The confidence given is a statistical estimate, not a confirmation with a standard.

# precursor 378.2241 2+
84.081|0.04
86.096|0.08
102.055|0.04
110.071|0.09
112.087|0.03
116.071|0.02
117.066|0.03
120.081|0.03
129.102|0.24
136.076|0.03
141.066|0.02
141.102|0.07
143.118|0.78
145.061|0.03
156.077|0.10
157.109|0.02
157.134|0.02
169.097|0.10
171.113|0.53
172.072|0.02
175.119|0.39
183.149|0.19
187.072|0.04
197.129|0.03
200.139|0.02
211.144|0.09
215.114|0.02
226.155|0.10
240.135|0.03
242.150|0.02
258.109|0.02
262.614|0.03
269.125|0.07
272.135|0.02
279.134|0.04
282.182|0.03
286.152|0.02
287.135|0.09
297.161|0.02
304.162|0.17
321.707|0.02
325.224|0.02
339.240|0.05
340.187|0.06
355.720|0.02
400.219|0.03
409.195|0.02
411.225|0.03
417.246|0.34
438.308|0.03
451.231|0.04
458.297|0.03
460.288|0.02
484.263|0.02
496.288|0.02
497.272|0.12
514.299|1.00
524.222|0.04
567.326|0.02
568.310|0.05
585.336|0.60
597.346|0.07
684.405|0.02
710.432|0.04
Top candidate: AVAPIER (confidence 90%)
PTMs: none; Chemical formula: C33H58N10O10; Monoisotopic mass: 754.4337 Da; Error: -0.1 ppm; Intensity explained: 76%; Residues the ladder does not order: none
Ions assigned:
514.30,y4+
143.12,a2+
585.34,y5+
171.11,b2+
175.12,y1+
417.25,y3+
183.15,int. PI-CO
304.16,y2+
497.27,y4-NH3+
169.10,int. AP
287.14,y2-NH3+
211.14,int. PI
86.10,immonium L/I
141.10,int. AP-CO
340.19,int. PIE
568.31,y5-NH3+
102.06,immonium E
411.23,int. APIE
400.22,y3-NH3+
282.18,int. API
112.09,immonium R-NH3
567.33,y5-H2O+
157.11,y1-H2O+
242.15,b3+
684.41,y6+
496.29,y4-H2O+
286.15,y2-H2O+

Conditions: Taxonomy: Caenorhabditis elegans. The sample: strain: syp-4::ha(ie29); gfp::cosa-1(meIs8); genotype: HA-tagged SYP-4, GFP-tagged COSA-1; material: meiotic nuclei from germline; time: young adult (48 hours after L1); medium: peptone-enriched nematode growth medium with E. coli OP50; treatment: bait: anti-HA antibody (SYP-4::HA); extract: anti-HA immunoprecipitation, in-gel digestion. Digestion: chymotrypsin.